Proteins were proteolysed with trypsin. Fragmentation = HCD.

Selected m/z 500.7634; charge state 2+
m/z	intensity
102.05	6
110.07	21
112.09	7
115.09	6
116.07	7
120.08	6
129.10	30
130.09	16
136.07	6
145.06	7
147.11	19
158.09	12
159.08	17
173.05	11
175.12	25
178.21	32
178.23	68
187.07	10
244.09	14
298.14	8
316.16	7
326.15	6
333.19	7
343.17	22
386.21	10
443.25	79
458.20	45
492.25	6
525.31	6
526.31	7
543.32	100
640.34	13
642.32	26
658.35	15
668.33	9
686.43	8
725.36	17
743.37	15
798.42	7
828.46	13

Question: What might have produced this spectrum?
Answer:
1. DARDPLGTR [high]

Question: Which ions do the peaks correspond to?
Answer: y5 (543.32), y8++ (443.25), b4 (458.20), y1 (175.12), b3 (343.17), b7 (725.36), a2 (159.08), y6 (658.35), y6-H2O (640.34), y1-NH3 (158.09), b2 (187.07), b6 (668.33), y3 (333.19), immonium R-NH3 (112.09), y3-NH3 (316.16), y5-H2O (525.31), b3-NH3 (326.15), precursor-NH3++ (492.25)

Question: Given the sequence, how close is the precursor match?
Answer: That is an error of +2.5 ppm, since the calculated m/z is 500.7622.

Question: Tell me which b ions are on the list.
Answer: b2, b3, b4, b6 and b7.

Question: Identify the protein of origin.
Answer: Guanine nucleotide-binding protein-like NSN1 (NSN1, Q9M8Z5), residues 145 to 153 (other genes whose proteins hold it: 3).